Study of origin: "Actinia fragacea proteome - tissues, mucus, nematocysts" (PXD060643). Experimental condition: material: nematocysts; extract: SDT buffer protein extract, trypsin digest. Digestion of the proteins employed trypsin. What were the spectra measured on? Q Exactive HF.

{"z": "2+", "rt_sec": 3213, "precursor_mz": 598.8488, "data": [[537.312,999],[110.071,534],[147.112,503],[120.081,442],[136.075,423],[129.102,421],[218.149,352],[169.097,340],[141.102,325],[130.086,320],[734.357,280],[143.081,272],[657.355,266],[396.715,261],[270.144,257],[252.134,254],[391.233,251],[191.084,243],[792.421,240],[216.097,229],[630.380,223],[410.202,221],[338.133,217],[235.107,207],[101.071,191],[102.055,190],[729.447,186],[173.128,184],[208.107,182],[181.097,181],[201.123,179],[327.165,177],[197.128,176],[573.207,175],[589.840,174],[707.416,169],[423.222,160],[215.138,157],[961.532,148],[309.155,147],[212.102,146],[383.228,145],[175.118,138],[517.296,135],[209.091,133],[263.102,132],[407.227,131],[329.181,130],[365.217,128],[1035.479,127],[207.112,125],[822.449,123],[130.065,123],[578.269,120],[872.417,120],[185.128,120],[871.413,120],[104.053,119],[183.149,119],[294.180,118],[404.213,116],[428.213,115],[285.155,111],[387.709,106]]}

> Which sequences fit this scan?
{"QPEIVLLADAK": 0.99}

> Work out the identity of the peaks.
147.112	y1
129.102	y1-H2O
218.149	y2
130.086	y1-NH3
630.380	y6
338.133	b3-NH3
101.071	a1
102.055	imm(E)
729.447	y7
208.107	b2-H2O
201.123	y2-NH3
327.165	a3
589.840	prec-H2O^2
961.532	b9-H2O
517.296	y5
209.091	b2-NH3
404.213	y4

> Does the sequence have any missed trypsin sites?
It has none.